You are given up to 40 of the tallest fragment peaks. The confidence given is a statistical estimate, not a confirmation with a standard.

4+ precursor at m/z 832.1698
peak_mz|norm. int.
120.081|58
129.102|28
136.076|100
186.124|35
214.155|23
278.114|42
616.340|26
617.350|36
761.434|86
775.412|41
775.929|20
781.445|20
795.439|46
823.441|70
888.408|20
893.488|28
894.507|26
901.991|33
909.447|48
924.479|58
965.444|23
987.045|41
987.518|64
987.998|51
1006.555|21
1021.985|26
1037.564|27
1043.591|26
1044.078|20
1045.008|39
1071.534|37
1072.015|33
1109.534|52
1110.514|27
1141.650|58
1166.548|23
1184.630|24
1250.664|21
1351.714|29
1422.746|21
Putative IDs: {"EGGFQHNSDFKEQVTAPGLVFIEGGTFTKGK": 0.60}
Assigned peaks:
- 795.439: y_8
- 924.479: y_9 +E
- 1037.564: y_10 +I
- 1184.630: y_11 +F
- 775.929: y_15 2+
- 888.408: b_16 2+
- 965.444: b_18 2+ +PG
- 1021.985: b_19 2+ +L
- 1071.534: b_20 2+ +V
- 129.102: y_1-H2O
- 186.124: y_2-H2O
- 120.081: imm F

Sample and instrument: The study's record names Cellulophaga lytica and Pseudosulfitobacter pseudonitzschiae. Conditions of this sample: material: cells from agar colonies; medium: RMAR agar (1.2% agar). Proteolytic enzyme: trypsin. For these measurements the instrument was Orbitrap Exploris 480 and fragmentation was done by HCD.